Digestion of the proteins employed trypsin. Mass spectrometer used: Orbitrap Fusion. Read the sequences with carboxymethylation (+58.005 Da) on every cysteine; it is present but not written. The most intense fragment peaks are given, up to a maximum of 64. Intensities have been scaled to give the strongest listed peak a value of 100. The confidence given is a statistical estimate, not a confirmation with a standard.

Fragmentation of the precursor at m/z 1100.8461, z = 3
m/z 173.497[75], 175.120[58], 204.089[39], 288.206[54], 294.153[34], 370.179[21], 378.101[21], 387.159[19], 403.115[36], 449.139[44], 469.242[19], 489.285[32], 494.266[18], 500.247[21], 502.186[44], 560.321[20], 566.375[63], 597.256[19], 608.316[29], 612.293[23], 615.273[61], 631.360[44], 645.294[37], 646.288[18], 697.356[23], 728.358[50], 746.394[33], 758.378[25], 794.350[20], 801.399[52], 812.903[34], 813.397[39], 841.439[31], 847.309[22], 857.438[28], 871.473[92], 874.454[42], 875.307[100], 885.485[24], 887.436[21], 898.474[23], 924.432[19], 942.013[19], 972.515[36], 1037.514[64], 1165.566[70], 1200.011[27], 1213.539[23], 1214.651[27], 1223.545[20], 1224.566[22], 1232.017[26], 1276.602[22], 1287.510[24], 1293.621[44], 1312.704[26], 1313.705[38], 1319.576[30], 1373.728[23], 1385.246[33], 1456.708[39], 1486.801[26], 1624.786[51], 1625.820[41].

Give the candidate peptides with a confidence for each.
* DGDDVIIIGVFNSESDPAYQQYQDAANSLR	firm, 99%

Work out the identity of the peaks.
{"175.120": "y1", "288.206": "y2", "387.159": "internal GDDV", "403.115": "b4", "489.285": "y4", "502.186": "b5", "560.321": "y5", "597.256": "b6-H2O", "615.273": "b6", "631.360": "y6", "728.358": "b7", "746.394": "y7", "812.903": "y14²⁺", "841.439": "b8", "857.438": "y8-NH3", "874.454": "y8", "898.474": "b9", "1037.514": "y9", "1165.566": "y10", "1276.602": "y11-NH3", "1293.621": "y11", "1456.708": "y12", "1624.786": "y14"}

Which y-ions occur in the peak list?
y1, y2, y4, y5, y6, y7, y8, y9, y10, y11, y12 and y14.

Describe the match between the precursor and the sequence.
The calculated m/z is 1100.8479, so the error is -1.6 ppm.

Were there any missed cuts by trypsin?
Missed cleavages: none.

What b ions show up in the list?
b4, b5, b6, b7, b8 and b9.